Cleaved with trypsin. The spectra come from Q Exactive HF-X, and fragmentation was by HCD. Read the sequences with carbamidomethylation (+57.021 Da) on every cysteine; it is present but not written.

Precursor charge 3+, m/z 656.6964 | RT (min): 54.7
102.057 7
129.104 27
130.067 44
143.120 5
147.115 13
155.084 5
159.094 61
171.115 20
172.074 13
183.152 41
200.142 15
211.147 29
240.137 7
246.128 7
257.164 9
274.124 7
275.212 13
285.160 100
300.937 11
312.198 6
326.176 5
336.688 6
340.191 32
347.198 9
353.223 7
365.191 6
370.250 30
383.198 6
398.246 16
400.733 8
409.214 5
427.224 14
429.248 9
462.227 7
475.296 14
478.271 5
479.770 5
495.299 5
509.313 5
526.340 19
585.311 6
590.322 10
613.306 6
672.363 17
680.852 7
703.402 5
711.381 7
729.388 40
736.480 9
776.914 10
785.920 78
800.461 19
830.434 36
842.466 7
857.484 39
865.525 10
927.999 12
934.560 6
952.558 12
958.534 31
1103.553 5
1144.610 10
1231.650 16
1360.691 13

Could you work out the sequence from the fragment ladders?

The precursor is at m/z 656.6964, its charge is 3+, and its neutral mass is 1967.067 Da.

y ladder, starting at 19.018 for water plus a proton, read from the C-terminus:
y1 147.115: +128.097 = K
y2 275.212: +128.097 = K
y4 475.296: +200.084 = a gap that could be A + E
y5 590.322: +115.026 = D
y6 703.402: +113.080 = L/I
y7 800.461: +97.059 = P
y8 857.484: +57.023 = G
y9 958.534: +101.050 = T
y10 1144.610: +186.076 = W
y11 1231.650: +87.040 = S
y12 1360.691: +129.041 = E
Delta mass, final y ion to intact peptide (MH+): 607.38 = an unresolved gap

The b series goes from the N-terminus, and its starting value is a proton (1.007):
b2 171.115: +170.108 = a gap that could be A + V, or G + L/I
b3 285.160: +114.045 = N
b4 398.246: +113.086 = L/I
b5 495.299: +97.053 = P

The complement of y 1360.691 lies 113.09 from b 495.299: L/I

These singly charged ions give only part of the sequence: {170.108}NLPLESWTGPLD{200.084}KK. Mass does not tell L from I, so L stands for either.

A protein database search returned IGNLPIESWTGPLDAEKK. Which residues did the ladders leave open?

The gap of 170.108 is IG, calculated 170.106.
The gap of 200.084 is AE, calculated 200.080.
Total: 1967.036 Da calculated, 1967.067 Da from the precursor.

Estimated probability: 99%
What each peak is:
147.115 → y1
275.212 → y2
475.296 → y4
590.322 → y5
703.402 → y6
800.461 → y7
400.733 → y7^2
857.484 → y8
429.248 → y8^2
958.534 → y9
479.770 → y9^2
1144.610 → y10
1231.650 → y11
1360.691 → y12
680.852 → y12^2
785.920 → y14^2
842.466 → y15^2
927.999 → y17^2
171.115 → b2
285.160 → b3
398.246 → b4
495.299 → b5
129.104 → y1-H2O
776.914 → y14-H2O^2
478.271 → b5-NH3
143.120 → a2
257.164 → a3
370.250 → a4
155.084 → internal-GP
172.074 → internal-GN
183.152 → internal-LP-CO
211.147 → internal-LP
246.128 → internal-SW-CO
274.124 → internal-SW
326.176 → internal-PLD
340.191 → internal-PIE
383.198 → internal-GPLD
427.224 → internal-PIES
613.306 → internal-PIESW
102.057 → E immonium
159.094 → W immonium